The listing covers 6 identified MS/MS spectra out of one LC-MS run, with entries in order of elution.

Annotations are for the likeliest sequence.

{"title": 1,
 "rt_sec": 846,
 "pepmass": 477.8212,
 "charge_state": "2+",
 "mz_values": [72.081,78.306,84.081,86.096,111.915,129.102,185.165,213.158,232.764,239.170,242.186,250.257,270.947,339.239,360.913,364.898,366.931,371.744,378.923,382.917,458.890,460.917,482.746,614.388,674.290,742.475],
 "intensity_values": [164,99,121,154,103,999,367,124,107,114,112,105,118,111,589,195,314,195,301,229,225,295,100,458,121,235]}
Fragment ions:
imm. V: 72.081
imm. K-NH3: 84.081
imm. L/I: 86.096
y1-H2O: 129.102
a2: 185.165
b2: 213.158
int IKP: 339.239
y6^2+: 371.744
y5: 614.388
y6: 742.475
Suggested sequence: VIKPLKEK (confidence 85%)
Elemental formula: C45H83N11O11
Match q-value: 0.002
Observed mass: 953.628 Da

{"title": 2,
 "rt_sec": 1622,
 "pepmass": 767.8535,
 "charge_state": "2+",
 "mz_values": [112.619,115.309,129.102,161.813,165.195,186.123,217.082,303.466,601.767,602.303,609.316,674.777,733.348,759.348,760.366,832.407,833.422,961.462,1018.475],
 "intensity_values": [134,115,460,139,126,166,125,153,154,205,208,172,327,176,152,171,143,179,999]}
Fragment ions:
int GK: 186.123
b2: 217.082
y11^2+: 602.303
y6: 733.348
precursor-NH3^2+: 759.348
y7: 832.407
y8: 961.462
y9: 1018.475
Suggested sequence: DTDGKGEVSVEENR (confidence 90%)
Elemental formula: C60H99N19O28
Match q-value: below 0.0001
Observed mass: 1533.692 Da

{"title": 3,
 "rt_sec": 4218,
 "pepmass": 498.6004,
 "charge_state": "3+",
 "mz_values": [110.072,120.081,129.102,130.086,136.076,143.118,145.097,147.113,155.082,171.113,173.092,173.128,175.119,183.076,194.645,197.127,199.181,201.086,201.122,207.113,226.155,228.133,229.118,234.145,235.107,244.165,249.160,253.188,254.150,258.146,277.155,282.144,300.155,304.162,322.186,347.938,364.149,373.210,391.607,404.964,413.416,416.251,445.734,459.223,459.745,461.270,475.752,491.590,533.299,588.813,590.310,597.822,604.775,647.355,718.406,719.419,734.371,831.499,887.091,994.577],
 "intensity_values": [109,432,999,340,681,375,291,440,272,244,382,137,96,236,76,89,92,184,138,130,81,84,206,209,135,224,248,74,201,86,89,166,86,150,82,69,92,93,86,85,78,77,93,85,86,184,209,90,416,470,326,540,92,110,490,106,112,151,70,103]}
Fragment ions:
y1-H2O: 129.102
y1-NH3: 130.086
imm. Y: 136.076
int AV-CO: 143.118
y1: 147.113
int AV: 171.113
a2: 173.092
b2-H2O: 183.076
b2: 201.086
int VE-CO: 201.122
int AY-CO: 207.113
int VQ: 228.133
int VE: 229.118
y2: 234.145
int AY: 235.107
int YI-CO: 249.160
int KE: 258.146
int YI: 277.155
b3-H2O: 282.144
b3: 300.155
int EAY: 364.149
y7^2+: 416.251
y4: 461.270
y9^2+: 533.299
y10-H2O^2+: 588.813
y5: 590.310
y10^2+: 597.822
y11^2+: 647.355
y6: 718.406
y7: 831.499
Suggested sequence: EAVEAYIKEVQSK (confidence 99%)
Elemental formula: C66H108N16O23
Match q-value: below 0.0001
Observed mass: 1492.779 Da

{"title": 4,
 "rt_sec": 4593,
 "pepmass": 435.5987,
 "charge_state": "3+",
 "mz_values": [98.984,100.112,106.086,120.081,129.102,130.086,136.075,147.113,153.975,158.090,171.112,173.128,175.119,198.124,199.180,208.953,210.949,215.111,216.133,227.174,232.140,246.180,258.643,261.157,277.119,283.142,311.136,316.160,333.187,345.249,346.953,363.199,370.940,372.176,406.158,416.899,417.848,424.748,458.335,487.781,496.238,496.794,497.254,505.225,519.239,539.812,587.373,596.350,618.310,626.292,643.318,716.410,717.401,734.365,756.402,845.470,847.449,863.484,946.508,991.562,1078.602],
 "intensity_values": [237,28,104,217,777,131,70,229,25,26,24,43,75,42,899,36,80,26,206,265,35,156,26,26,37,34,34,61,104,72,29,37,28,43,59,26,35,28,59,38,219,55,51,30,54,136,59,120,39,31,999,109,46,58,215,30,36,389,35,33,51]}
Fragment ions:
imm. F: 120.081
y1-H2O: 129.102
y1-NH3: 130.086
y1: 147.113
y3^2+: 173.128
int SK-H2O: 198.124
a2: 199.180
int SK: 216.133
b2: 227.174
y2: 246.180
int FE: 277.119
y3: 345.249
int SKF: 363.199
int EEI: 372.176
int FEE: 406.158
y4: 458.335
y8-NH3^2+: 487.781
int FEEI: 519.239
y9^2+: 539.812
y5: 587.373
y10^2+: 596.350
y6: 716.410
y7-H2O: 845.470
b7: 847.449
y7: 863.484
y9: 1078.602
Suggested sequence: ILSKFEEIVVK (confidence 99%)
Elemental formula: C62H105N13O17
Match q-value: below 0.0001
Observed mass: 1303.774 Da

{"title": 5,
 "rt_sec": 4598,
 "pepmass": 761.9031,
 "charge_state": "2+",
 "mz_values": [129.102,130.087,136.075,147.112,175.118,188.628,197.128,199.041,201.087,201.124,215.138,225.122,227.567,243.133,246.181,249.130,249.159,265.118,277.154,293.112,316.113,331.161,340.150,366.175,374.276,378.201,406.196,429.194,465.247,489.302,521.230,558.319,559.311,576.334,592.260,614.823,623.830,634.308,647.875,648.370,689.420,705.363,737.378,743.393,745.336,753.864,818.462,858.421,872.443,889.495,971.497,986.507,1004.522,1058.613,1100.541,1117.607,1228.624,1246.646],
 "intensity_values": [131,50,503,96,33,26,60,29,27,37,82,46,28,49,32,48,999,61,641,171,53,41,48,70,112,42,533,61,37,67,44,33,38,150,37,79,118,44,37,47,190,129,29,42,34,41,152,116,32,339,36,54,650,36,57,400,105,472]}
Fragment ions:
y1-H2O: 129.102
y1-NH3: 130.087
imm. Y: 136.075
y1: 147.112
int AE: 201.087
int LS: 201.124
int EI-CO: 215.138
int EI-H2O: 225.122
int EI: 243.133
y2: 246.181
a2: 249.159
int YE-CO: 265.118
b2: 277.154
int YE: 293.112
int DAE: 316.113
int SDK: 331.161
y3: 374.276
a3: 378.201
b3: 406.196
int EIDA: 429.194
y4: 489.302
y5-H2O: 558.319
y10^2+: 559.311
y5: 576.334
y11-H2O^2+: 614.823
y11^2+: 623.830
b5: 634.308
y6: 689.420
y12^2+: 705.363
y7: 818.462
y8: 889.495
y9-H2O: 986.507
y9: 1004.522
y10: 1117.607
y11: 1246.646
Suggested sequence: LYEIDAELSDKVK (confidence 99%)
Elemental formula: C68H111N15O24
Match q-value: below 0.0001
Observed mass: 1521.792 Da

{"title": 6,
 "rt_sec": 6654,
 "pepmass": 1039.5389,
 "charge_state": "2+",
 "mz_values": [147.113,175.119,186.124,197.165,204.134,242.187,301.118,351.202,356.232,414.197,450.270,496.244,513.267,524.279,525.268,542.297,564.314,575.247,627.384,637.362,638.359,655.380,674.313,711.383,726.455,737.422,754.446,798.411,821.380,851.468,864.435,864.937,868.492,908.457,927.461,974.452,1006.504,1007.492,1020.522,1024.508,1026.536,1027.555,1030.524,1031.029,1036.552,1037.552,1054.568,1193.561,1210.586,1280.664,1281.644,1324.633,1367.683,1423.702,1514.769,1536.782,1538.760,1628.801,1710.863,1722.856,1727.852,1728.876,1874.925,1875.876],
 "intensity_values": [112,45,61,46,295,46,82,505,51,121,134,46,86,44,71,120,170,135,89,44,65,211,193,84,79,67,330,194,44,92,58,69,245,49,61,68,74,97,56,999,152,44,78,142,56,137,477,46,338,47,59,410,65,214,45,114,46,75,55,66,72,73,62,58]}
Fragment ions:
y1: 147.113
y2-H2O: 186.124
y2: 204.134
b2: 242.187
y3: 351.202
b3: 356.232
int LNGE: 414.197
y4: 450.270
b5-H2O: 524.279
b5-NH3: 525.268
b5: 542.297
y5: 564.314
int PESFN: 575.247
a6: 627.384
b6-H2O: 637.362
b6-NH3: 638.359
b6: 655.380
int PESFNV: 674.313
y6: 711.383
a7: 726.455
b7-NH3: 737.422
b7: 754.446
y7: 798.411
b8-NH3: 851.468
b15^2+: 864.435
b15^2+ iso1: 864.937
b8: 868.492
y8: 927.461
y9-H2O: 1006.504
y9-NH3: 1007.492
y9: 1024.508
precursor-H2O^2+: 1030.524
precursor-NH3^2+: 1031.029
b9-H2O: 1036.552
b9-NH3: 1037.552
b9: 1054.568
y10-NH3: 1193.561
y10: 1210.586
b11: 1280.664
y11: 1324.633
b12: 1367.683
y12: 1423.702
b13: 1514.769
y13: 1536.782
b14: 1628.801
b15-NH3: 1710.863
y15: 1722.856
b15: 1727.852
b16: 1874.925
Suggested sequence: KLNGELVNWPESFNVFGK (confidence 99%)
Elemental formula: C97H144N24O27
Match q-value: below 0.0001
Observed mass: 2077.063 Da

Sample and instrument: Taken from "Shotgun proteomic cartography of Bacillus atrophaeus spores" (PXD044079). The origin of the sample is Bacillus atrophaeus ATCC 9372. Sample details: strain: ATCC 9372; material: spores; extract: SDS-PAGE single band, trypsin digest. Digestion: trypsin. Instrument | Q Exactive HF.